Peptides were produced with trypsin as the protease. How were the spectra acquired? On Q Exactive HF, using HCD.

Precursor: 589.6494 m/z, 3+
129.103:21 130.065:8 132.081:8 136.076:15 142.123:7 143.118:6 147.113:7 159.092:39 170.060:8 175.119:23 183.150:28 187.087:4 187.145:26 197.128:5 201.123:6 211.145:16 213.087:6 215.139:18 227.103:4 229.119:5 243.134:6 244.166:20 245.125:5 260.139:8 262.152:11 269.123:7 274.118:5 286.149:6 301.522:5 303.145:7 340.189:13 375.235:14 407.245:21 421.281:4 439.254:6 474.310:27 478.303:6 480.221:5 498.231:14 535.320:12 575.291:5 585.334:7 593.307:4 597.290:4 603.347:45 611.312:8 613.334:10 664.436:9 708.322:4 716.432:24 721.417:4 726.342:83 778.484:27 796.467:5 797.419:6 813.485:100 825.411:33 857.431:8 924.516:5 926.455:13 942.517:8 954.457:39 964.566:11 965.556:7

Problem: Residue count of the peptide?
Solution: The peptide is 15 residues long.

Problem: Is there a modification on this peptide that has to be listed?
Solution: None to report.

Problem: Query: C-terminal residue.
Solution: Arginine, i.e. R.

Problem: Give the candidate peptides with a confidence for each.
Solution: ERPDLDVEPLEVLSR
Match probability: 99%
Other possibilities: nothing close

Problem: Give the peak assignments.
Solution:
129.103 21 ?
130.065 8 ?
132.081 8 ?
136.076 15 ?
142.123 7 ?
143.118 6 ?
147.113 7 ?
159.092 39 ?
170.060 8 ?
175.119 23 y1
183.150 28 int. PL-CO
187.087 4 ?
187.145 26 ?
197.128 5 ?
201.123 6 int. LS
211.145 16 int. PL
213.087 6 int. PD
215.139 18 int. LE-CO
227.103 4 int. EP
229.119 5 int. DL
243.134 6 int. LE
244.166 20 ?
245.125 5 y2-NH3
260.139 8 ?
262.152 11 y2
269.123 7 b2-NH3
274.118 5 ?
286.149 6 b2
301.522 5 ?
303.145 7 ?
340.189 13 int. EPL
375.235 14 y3
407.245 21 y7^2
421.281 4 ?
439.254 6 int. VEPL
474.310 27 y4
478.303 6 ?
480.221 5 b4-H2O
498.231 14 b4
535.320 12 ?
575.291 5 ?
585.334 7 y5-H2O
593.307 4 b5-H2O
597.290 4 ?
603.347 45 y5
611.312 8 b5
613.334 10 ?
664.436 9 ?
708.322 4 ?
716.432 24 y6
721.417 4 ?
726.342 83 b6
778.484 27 ?
796.467 5 y7-NH3
797.419 6 a7
813.485 100 y7
825.411 33 b7
857.431 8 ?
924.516 5 y8-H2O
926.455 13 a8
942.517 8 y8
954.457 39 b8
964.566 11 ?
965.556 7 ?

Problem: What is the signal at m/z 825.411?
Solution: mz=825.411; ion=b7; description=the first 7 residues (ERPDLDV), charge 1+

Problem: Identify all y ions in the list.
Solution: y1, y2, y3, y4, y5, y6, y7 and y8.

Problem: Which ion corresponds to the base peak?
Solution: The ion y7 accounts for m/z 813.485: the last 7 residues (PLEVLSR), charge 1+.

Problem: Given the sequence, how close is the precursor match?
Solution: Calc. m/z 589.6476, error +3.0 ppm.